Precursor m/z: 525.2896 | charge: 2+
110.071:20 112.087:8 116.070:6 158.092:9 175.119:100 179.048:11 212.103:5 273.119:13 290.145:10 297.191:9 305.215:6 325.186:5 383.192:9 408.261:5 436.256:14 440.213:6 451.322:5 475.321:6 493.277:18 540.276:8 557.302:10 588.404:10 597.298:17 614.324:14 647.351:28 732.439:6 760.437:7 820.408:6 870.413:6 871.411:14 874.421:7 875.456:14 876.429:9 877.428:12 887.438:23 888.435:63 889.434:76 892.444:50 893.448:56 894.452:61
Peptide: [TMTpro]-MGPGIDR
Reliability: confident
Also possible: nothing close
Elemental formula: C38[13C]7H77N11[15N]2O13S
Matched intensity: 40%
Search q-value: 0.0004
Organism: Homo sapiens
Peaks accounted for:
110.071 20 none
112.087 8 R-17 immonium
116.070 6 none
158.092 9 y1-17
175.119 100 y1
179.048 11 none
212.103 5 internal GPG
273.119 13 y2-17
290.145 10 y2
297.191 9 none
305.215 6 tag ion
325.186 5 internal GPGI
383.192 9 internal PGID
408.261 5 a1
436.256 14 b1
440.213 6 none
451.322 5 none
475.321 6 none
493.277 18 b2
540.276 8 y5-17
557.302 10 y5
588.404 10 none
597.298 17 y6-17
614.324 14 y6
647.351 28 b4
732.439 6 a5
760.437 7 b5
820.408 6 none
870.413 6 none
871.411 14 none
874.421 7 none
875.456 14 b6
876.429 9 none
877.428 12 none
887.438 23 none
888.435 63 none
889.434 76 none
892.444 50 none
893.448 56 none
894.452 61 none

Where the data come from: Origin (species): Homo sapiens. Conditions of this sample: material: cells. The digesting enzyme was trypsin. Note that fragmentation was by HCD.